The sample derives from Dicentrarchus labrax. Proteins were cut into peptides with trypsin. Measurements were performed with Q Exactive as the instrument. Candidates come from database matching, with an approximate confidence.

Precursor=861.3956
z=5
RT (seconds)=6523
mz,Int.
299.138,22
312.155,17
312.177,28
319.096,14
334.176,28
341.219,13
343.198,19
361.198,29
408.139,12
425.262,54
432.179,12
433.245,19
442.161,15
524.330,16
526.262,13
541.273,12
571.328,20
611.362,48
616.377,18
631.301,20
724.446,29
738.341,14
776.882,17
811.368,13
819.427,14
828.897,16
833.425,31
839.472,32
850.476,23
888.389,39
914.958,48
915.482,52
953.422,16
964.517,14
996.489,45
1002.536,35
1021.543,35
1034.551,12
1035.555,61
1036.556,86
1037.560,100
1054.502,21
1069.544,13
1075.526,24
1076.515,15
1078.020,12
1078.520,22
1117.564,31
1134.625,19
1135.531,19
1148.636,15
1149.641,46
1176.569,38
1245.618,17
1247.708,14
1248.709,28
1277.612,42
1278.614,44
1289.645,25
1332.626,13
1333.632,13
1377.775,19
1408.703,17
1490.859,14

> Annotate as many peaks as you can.
312.177 = y2, 425.262 = y3, 524.330 = y4, 611.362 = y5, 724.446 = y6, 839.472 = y7, 1002.536 = y8, 1117.564 = y9, 1245.618 = y10, 738.341 = y12 2+, 888.389 = y16 2+, 1054.502 = b9, 776.882 = b13 2+, 833.425 = b14 2+, 914.958 = b15 2+, 996.489 = b16 2+, 1078.020 = b17 2+, 1135.531 = b18 2+, 408.139 = internal YDE, 442.161 = internal YYD, 1078.520 = b17 2+ 13C

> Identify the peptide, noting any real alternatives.
KEPLLQDDDIRDNIYYYDEEGGGEDDQDYDLSVLHR (0.90)

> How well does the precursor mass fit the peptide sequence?
With a calculated m/z of 861.3903, the error comes to +6.2 ppm.

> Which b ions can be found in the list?
b9, b13, b14, b15, b16, b17 and b18.

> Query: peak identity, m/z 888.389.
The ion y16 2+ gives the peak at m/z 888.389; it corresponds to the last 16 residues (GGGEDDQDYDLSVLHR), charge 2+.